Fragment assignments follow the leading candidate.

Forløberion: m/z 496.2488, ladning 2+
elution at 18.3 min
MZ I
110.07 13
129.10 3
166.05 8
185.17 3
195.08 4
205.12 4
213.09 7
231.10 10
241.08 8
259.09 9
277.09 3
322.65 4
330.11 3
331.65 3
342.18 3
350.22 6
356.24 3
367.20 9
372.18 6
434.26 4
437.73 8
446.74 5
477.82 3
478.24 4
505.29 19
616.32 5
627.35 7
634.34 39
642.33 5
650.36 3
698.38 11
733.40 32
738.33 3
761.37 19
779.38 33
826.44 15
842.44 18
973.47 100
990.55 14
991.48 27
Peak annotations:
231.10  a_2
241.08  b_2-18
259.09  b_2
356.24  internal ARK
367.20  y_6^2
434.26  y_3
505.29  y_4
616.32  y_5-18
634.34  y_5
733.40  y_6
842.44  b_7
First choice: EEVEARKM
Chance of being right: 99%
PTMs: none; Chemical formula: C40H70N12O15S; Calculated mass: 990.4804 Da; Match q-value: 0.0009; From protein: Centrosomal protein of 170 kDa (CEP170, Q5SW79); Protein positions: 512-519; Species: Homo sapiens; Residues the ladder does not order: R6-K7

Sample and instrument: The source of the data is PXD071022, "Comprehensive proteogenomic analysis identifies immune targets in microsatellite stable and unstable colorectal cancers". Biological source: Homo sapiens. Sample details: material: primary tumor tissue (large intestine); clinical group: colorectal adenocarcinoma; extract: HLA class I peptides (W6/32 immunoprecipitation). Data were acquired on peptides that had not been treated with a protease. The mass spectrometer used for acquisition was Orbitrap Ascend.